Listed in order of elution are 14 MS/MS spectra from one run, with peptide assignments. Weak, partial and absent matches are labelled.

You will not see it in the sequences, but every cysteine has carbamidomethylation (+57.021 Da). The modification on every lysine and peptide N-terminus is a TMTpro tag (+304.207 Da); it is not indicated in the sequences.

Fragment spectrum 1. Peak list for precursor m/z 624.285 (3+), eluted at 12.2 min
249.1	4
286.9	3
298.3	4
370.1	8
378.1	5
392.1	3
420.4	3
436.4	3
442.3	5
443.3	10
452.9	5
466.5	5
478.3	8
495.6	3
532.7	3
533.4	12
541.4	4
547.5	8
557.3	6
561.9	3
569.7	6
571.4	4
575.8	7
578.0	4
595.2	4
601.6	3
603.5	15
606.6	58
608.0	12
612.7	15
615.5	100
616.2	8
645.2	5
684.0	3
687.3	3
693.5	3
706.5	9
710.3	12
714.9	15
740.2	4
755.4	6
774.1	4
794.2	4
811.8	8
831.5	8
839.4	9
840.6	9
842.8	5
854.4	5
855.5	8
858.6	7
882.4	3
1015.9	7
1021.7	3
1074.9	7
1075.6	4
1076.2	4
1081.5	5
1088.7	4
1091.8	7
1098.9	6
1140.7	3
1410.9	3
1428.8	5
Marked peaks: no ion series assigned
Best candidate: unidentified

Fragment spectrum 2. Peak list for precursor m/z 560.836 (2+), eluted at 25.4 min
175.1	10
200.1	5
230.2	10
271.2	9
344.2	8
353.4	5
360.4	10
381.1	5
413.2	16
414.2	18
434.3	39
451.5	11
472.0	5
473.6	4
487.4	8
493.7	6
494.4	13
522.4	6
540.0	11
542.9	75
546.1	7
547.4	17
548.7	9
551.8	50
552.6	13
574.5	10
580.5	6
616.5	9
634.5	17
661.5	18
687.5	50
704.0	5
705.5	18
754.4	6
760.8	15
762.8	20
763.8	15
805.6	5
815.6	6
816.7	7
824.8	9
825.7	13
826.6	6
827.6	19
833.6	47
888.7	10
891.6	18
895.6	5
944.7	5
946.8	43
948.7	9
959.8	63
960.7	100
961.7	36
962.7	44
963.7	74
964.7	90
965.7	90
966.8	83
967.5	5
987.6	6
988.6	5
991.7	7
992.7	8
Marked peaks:
y1 +R: 175.1
y4 +AQI: 487.4
y5 +S: 574.5
y6 +I: 687.5
y6^2: 344.2
b1 +E: 434.3
b2 +I: 547.4
b3 +S: 634.5
b4 +A: 705.5
b5 +Q: 833.6
b6 +I: 946.8
y2-NH3: 271.2
b3-H2O: 616.5
b5-H2O: 815.6
a5: 805.6
p-H2O^2: 551.8
Best candidate: EISAQIR (0.70); or ELSAQIR (0.05)

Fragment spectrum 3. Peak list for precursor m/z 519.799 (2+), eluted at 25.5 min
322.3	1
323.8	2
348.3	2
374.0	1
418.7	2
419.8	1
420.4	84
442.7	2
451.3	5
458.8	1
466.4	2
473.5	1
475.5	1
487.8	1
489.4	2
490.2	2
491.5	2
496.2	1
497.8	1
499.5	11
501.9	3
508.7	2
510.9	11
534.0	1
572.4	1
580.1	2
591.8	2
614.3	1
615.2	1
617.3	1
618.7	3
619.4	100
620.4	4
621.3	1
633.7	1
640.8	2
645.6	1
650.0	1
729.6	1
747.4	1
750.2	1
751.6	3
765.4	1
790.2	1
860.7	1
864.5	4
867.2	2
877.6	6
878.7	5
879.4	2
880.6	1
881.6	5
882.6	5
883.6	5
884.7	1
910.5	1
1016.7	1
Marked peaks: no ion series assigned
Best candidate: no peptide assigned

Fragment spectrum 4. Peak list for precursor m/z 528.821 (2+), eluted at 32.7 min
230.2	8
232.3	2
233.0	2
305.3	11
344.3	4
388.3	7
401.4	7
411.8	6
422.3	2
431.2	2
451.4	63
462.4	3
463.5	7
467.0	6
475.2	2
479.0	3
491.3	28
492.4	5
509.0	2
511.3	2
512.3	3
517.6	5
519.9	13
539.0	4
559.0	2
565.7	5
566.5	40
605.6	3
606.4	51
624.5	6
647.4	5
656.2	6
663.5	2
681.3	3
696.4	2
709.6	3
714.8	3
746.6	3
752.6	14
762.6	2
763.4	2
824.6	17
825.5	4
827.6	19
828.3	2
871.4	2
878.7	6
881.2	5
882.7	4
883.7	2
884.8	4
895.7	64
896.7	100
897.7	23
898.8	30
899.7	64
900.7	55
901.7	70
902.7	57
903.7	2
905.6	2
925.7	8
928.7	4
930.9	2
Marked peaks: no ion series assigned
Best candidate: unknown

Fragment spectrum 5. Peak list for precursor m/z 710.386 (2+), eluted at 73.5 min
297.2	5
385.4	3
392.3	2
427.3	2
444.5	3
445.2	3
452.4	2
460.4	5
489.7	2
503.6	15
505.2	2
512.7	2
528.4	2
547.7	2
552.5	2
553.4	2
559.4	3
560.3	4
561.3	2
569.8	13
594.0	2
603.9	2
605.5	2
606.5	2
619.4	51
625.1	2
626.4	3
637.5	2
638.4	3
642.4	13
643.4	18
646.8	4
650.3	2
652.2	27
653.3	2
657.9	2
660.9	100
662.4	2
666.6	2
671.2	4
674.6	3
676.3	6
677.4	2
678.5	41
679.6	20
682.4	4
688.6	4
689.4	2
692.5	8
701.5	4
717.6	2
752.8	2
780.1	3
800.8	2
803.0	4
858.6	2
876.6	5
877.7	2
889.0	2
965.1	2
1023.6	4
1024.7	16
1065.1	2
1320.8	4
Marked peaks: no ion series assigned
Best candidate: no reliable match

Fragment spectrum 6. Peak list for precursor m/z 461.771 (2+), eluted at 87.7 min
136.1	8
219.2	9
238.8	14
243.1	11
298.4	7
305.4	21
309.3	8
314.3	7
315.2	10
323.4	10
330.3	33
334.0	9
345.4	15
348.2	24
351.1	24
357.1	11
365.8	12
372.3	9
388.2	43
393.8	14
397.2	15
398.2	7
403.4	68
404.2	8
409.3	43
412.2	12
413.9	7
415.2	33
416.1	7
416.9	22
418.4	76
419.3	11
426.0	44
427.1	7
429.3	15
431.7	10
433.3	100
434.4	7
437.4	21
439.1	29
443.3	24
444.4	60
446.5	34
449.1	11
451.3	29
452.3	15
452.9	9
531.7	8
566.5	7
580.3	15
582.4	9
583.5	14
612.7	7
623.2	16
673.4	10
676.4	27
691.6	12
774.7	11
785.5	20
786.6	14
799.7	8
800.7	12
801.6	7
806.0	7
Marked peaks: no ion series assigned
Best candidate: not identified

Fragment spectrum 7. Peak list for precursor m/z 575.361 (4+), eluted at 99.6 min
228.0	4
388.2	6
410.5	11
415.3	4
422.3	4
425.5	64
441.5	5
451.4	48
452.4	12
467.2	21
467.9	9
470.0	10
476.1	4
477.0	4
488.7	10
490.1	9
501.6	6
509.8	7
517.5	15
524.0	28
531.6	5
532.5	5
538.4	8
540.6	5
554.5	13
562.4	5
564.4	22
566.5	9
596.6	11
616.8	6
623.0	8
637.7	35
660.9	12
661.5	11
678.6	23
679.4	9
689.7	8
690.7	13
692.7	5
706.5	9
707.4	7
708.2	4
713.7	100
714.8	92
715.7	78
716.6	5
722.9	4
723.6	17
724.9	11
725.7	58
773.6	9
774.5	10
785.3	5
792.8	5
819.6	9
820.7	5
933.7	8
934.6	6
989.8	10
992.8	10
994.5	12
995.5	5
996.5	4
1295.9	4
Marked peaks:
y1 +K: 451.4
y4^2 +LRE: 425.5
y5^2 +E: 490.1
y6^2 +E: 554.5
b2 +VI: 517.5
b5^2 +KLE: 596.6
b6^2 +E: 660.9
b7^2 +E: 725.7
y2-H2O: 562.4
y1 isotope: 452.4
Best candidate: VIKLEEELREK (0.75)

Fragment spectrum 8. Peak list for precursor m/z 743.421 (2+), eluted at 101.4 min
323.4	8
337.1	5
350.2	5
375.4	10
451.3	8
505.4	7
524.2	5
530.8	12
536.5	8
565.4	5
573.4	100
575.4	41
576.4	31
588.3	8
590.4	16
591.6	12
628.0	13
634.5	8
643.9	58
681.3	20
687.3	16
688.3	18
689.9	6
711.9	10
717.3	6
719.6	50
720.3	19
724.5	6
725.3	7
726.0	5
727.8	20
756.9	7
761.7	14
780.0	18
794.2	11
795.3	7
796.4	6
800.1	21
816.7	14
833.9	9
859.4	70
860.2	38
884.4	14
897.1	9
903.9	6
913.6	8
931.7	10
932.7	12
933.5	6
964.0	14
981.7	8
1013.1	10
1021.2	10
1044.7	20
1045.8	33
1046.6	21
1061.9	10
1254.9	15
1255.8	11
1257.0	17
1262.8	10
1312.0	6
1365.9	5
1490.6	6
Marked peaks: no ion series assigned
Best candidate: unidentified

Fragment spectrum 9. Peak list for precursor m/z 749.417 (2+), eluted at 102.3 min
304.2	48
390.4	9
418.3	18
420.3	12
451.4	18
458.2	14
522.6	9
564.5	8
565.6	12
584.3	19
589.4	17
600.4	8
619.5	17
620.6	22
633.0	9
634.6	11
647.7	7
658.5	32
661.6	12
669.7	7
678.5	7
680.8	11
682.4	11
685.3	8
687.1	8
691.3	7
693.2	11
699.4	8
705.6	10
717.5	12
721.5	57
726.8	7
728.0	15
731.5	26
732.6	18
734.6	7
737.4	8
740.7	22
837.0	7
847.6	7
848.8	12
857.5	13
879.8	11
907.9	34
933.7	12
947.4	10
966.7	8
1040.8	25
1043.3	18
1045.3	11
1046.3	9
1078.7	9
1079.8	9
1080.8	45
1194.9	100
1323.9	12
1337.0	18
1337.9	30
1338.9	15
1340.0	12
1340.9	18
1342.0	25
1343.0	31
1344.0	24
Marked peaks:
y2 +ER: 304.2
y5 +SLD: 619.5
y8 +SNL: 933.7
y9 +F: 1080.8
b1 +I: 418.3
b2 +F: 565.6
b5 +SNL: 879.8
b6 +S: 966.7
b8 +LD: 1194.9
b9 +E: 1323.9
b3-H2O: 634.6
a1: 390.4
p-H2O^2: 740.7
Best candidate: IFSNLSLDER (0.85)
Modifications: only the fixed ones
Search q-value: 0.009

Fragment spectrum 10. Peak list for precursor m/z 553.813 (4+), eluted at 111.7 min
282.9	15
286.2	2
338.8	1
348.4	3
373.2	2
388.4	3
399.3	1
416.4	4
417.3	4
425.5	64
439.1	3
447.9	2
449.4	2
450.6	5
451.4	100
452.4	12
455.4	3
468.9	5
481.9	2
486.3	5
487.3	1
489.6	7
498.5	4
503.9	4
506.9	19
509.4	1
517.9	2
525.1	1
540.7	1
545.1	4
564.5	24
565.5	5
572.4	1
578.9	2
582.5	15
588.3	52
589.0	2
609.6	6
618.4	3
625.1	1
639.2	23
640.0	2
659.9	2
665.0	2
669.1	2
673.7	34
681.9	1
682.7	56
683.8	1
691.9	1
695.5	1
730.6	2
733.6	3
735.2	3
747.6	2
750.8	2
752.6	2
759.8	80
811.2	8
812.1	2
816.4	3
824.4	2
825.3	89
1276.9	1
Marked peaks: no ion series assigned
Best candidate: unknown

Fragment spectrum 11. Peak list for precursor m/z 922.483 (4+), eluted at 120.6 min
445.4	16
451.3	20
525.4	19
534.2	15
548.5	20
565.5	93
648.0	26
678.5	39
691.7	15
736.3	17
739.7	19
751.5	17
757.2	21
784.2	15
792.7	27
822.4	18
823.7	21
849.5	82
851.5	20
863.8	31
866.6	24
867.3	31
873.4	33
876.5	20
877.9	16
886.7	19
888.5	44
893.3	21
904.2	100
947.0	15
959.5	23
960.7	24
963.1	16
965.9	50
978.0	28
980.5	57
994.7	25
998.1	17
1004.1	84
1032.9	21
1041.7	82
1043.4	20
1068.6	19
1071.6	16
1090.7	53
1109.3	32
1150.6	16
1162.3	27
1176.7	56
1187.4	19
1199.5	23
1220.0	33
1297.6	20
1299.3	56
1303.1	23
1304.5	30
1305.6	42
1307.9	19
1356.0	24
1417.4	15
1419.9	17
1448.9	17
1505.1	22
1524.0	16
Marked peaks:
y1 +K: 451.3
y2 +N: 565.5
y3 +I: 678.5
y4 +N: 792.7
y5 +G: 849.5
y7 +IQ: 1090.7
y8 +E: 1220.0
y13^2: 873.4
b4: 736.3
b7 +ERE: 1150.6
b17^2: 1199.5
b18^3 +A: 823.7
b19^2 +E: 1299.3
b20^2 +I: 1356.0
b20^3: 904.2
b21^2 +Q: 1419.9
b23^3 +GN: 1004.1
b24^3 +I: 1041.7
y2-NH3: 548.5
y6-NH3: 960.7
Best candidate: TENSERERDVYEELLTQAEIQGNINK (0.98)
Modifications: only the fixed ones
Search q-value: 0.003

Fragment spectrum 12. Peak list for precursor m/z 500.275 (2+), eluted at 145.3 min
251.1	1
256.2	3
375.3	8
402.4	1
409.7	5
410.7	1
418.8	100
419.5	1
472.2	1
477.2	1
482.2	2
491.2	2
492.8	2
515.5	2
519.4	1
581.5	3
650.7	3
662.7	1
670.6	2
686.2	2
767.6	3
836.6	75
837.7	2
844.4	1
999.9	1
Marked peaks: no ion series assigned
Best candidate: unknown

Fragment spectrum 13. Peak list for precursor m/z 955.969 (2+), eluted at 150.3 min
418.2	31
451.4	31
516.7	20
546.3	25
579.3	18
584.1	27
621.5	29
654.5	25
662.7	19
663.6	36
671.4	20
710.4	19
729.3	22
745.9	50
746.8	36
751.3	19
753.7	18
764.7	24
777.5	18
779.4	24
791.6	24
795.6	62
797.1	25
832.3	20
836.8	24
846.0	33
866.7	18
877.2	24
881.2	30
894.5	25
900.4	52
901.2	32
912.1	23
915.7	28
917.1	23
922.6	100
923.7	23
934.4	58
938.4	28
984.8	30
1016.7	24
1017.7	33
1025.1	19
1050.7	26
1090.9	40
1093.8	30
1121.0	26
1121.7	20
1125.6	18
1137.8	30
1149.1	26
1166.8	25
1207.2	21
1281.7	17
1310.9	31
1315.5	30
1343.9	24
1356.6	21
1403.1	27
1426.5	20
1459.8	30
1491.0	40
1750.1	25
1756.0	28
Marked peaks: no ion series assigned
Best candidate: unidentified

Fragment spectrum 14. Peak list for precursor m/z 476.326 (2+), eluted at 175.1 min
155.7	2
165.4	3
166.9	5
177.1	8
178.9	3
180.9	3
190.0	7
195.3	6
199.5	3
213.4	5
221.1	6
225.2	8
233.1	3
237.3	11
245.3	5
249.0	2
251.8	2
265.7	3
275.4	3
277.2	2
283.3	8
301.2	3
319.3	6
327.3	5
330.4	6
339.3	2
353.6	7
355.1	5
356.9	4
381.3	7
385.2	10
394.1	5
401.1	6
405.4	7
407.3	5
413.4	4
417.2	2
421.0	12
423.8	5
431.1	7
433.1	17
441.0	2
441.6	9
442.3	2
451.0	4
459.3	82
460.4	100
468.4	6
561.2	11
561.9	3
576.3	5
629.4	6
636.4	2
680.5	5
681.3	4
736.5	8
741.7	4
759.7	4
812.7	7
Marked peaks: no ion series assigned
Best candidate: unidentified

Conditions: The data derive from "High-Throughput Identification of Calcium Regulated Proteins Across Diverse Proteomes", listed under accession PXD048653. The material is from Homo sapiens. The sample: strain: HEK293T; material: cell lysate, soluble fraction after heating; treatment: thermal gradient 42-62 °C (PISA). Cleaved with trypsin. Instrument = Orbitrap Eclipse; fragmentation = CID. Low-resolution MS/MS; allow 0.5 m/z on fragment masses.